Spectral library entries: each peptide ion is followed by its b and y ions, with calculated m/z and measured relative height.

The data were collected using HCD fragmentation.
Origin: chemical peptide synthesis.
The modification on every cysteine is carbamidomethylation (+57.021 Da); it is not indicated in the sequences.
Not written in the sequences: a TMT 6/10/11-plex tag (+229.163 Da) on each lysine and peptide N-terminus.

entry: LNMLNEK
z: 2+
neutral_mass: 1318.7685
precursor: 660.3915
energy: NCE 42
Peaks
343.254, 689 = b1+
376.276, 659 = y1+
457.297, 999 = b2+
505.318, 260 = y2+
588.338, 559 = b3+
619.361, 360 = y3+
701.422, 250 = b4+
732.445, 190 = y4+
815.465, 160 = b5+
863.486, 70 = y5+
944.507, 70 = b6+
977.529, 120 = y6+

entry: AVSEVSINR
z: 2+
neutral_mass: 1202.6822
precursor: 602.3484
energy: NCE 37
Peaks
175.119, 829 = y1+
289.162, 110 = y2+
301.207, 699 = b1+
400.276, 370 = b2+
402.246, 80 = y3+
487.308, 200 = b3+
489.278, 120 = y4+
588.346, 659 = y5+
616.350, 999 = b4+
715.419, 599 = b5+
717.389, 100 = y6+
802.451, 969 = b6+
804.421, 519 = y7+
903.489, 539 = y8+
915.535, 160 = b7+

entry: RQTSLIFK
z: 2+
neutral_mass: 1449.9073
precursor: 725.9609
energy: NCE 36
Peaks
376.276, 999 = y1+
386.271, 240 = b1+
523.344, 310 = y2+
615.378, 40 = b3+
636.428, 120 = y3+
702.410, 40 = b4+
749.512, 50 = y4+
815.494, 70 = b5+
836.544, 60 = y5+
928.578, 110 = b6+
937.592, 90 = y6+
1065.651, 180 = y7+
1075.646, 110 = b7+

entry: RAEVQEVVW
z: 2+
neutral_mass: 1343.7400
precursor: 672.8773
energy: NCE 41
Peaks
205.097, 310 = y1+
304.166, 50 = y2+
343.213, 50 = b4++
386.271, 70 = b1+
407.243, 569 = b5++
471.764, 999 = b6++
521.298, 130 = b7++
586.351, 150 = b3+
685.419, 130 = b4+
813.478, 280 = b5+
942.521, 949 = b6+
1041.589, 120 = b7+

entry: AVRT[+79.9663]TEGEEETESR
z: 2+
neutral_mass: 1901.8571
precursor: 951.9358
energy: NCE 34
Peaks
175.119, 310 = y1+
262.151, 999 = y2+
301.207, 140 = b1+
391.194, 70 = y3+
400.276, 150 = b2+
492.241, 370 = y4+
556.377, 220 = b3+
621.284, 260 = y5+
750.326, 260 = y6+
936.391, 480 = y8+
1065.433, 90 = y9+
1166.481, 500 = y10+

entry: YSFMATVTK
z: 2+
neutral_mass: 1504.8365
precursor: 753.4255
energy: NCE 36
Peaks
376.276, 999 = y1+
393.234, 559 = b1+
477.323, 500 = y2+
480.266, 450 = b2+
576.392, 220 = y3+
627.334, 330 = b3+
677.440, 260 = y4+
748.477, 280 = y5+
758.374, 340 = b4+
829.412, 320 = b5+
879.517, 210 = y6+
930.459, 340 = b6+
1026.586, 160 = y7+
1029.528, 110 = b7+
1113.618, 210 = y8+
1130.575, 110 = b8+

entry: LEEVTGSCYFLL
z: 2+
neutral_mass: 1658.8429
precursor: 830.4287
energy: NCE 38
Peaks
245.186, 210 = y2+
343.254, 110 = b1+
472.297, 180 = b2+
601.339, 679 = b3+
700.408, 999 = b4+
801.456, 569 = b5+
858.477, 440 = b6+
945.509, 440 = b7+
1105.540, 599 = b8+
1268.603, 340 = b9+

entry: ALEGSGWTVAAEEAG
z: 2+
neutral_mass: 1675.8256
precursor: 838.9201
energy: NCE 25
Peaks
147.076, 131 = y2+
276.119, 79 = y3+
414.291, 105 = b2+
543.334, 105 = b3+
547.236, 158 = y6+
687.387, 131 = b5+
744.409, 210 = b6+
930.488, 631 = b7+
1031.536, 657 = b8+
1130.604, 972 = b9+
1201.641, 999 = b10+
1272.679, 578 = b11+
1401.721, 210 = b12+

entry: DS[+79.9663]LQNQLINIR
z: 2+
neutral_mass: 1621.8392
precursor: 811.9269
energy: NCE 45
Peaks
175.119, 999 = y1+
288.203, 240 = y2+
345.197, 989 = b1+
402.246, 280 = y3+
515.330, 240 = y4+
628.414, 190 = y5+
753.338, 150 = b4+
756.473, 90 = y6+
870.516, 190 = y7+
998.574, 150 = y8+
1111.658, 130 = y9+